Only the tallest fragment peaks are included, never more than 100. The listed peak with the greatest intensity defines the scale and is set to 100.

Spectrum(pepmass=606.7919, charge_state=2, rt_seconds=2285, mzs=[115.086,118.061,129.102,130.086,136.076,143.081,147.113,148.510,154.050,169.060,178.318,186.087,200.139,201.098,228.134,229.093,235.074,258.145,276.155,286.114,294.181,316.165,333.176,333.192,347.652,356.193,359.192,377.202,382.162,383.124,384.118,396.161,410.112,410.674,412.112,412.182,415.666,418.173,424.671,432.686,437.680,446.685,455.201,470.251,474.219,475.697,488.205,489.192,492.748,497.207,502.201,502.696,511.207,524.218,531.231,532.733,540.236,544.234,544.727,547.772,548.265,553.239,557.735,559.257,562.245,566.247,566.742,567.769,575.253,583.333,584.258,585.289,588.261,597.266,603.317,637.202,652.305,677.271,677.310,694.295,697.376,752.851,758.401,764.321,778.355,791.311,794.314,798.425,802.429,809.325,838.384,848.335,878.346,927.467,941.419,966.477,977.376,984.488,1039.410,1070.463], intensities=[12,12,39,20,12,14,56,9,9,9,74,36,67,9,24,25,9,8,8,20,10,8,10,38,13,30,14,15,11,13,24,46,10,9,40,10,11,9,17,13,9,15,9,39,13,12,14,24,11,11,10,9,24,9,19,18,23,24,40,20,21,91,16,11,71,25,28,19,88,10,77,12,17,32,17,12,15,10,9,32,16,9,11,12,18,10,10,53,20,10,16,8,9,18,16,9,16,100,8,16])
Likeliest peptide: (carb)-GQGETNLHWK
ID confidence: good
Modified residues: carbamylation on the N-terminus
Formula: C52H77N17O17
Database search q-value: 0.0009
Observed mass: 1211.569 Da
Stretches of unproven order: G1-Q2
Peaks accounted for:
* 147.113 = y1
* 333.192 = y2
* 470.251 = y3
* 583.333 = y4
* 697.376 = y5
* 798.425 = y6
* 927.467 = y7
* 984.488 = y8
* 492.748 = y8^2+
* 229.093 = b2
* 286.114 = b3
* 129.102 = y1-18
* 130.086 = y1-17
* 316.165 = y2-17
* 966.477 = y8-18
* 547.772 = y9-18^2+
* 548.265 = y9-17^2+
* 201.098 = a2

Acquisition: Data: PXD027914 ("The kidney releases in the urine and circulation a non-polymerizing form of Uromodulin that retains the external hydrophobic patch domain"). Sample details: organism: Homo sapiens; method: Orbitrap Fusion Lumos, trypsin digest, EThcD. Digestion was done with trypsin. Dissociation method: HCD.